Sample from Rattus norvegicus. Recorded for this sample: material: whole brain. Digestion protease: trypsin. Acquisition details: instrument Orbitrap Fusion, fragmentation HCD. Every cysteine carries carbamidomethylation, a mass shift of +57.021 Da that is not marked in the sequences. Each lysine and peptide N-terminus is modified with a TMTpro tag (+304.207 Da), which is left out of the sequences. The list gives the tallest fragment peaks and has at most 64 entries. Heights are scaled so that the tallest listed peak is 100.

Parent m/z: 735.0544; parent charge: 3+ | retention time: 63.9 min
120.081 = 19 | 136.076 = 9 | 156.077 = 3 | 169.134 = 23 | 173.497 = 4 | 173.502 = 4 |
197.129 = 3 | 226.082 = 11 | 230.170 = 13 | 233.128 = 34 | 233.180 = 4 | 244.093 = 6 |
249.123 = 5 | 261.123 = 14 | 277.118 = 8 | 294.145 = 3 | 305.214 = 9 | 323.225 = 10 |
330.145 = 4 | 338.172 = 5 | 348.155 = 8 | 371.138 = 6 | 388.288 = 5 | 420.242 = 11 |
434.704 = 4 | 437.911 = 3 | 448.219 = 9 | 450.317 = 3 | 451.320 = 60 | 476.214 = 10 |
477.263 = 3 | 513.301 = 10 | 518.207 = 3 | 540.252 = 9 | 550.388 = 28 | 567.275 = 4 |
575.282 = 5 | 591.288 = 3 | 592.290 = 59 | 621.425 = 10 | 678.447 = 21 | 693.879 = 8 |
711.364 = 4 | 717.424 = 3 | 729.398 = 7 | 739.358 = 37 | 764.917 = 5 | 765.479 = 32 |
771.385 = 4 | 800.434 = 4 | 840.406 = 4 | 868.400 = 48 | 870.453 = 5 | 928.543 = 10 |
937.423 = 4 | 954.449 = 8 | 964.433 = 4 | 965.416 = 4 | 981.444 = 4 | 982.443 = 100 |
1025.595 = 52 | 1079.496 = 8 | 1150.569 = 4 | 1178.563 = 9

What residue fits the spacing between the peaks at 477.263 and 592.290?
Peak-to-peak difference 115.027; matches aspartate (D), residue mass 115.027.

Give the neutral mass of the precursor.
2202.141 Da, the result of (m/z minus 1.00728) times 3.

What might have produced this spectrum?
DGDFENPVPYSGAVK [confident, 99%]

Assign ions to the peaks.
- b6, 982.443
- y1, 451.320
- b3, 592.290
- y7, 1025.595
- b5, 868.400
- b4, 739.358
- PY-CO internal, 233.128
- y5, 765.479
- y2, 550.388
- PV-CO internal, 169.134
- y4, 678.447
- F immonium, 120.081
- PY internal, 261.123
- EN-H2O internal, 226.082
- b1, 420.242
- y3, 621.425
- y7 2+, 513.301
- PYSGA internal, 476.214
- y6, 928.543
- b8, 1178.563
- whole tag, 305.214
- Y immonium, 136.076
- PYS internal, 348.155
- b7, 1079.496
- FE internal, 277.118
- a6, 954.449
- EN internal, 244.093
- PYSGAV internal, 575.282
- FE-CO internal, 249.123
- a4, 711.364
- b6-NH3, 965.416
- a5, 840.406
- a8, 1150.569
- PYS-H2O internal, 330.145
- b6-H2O, 964.433
- b2, 477.263
- PV internal, 197.129

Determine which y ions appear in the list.
y1, y2, y3, y4, y5, y6 and y7.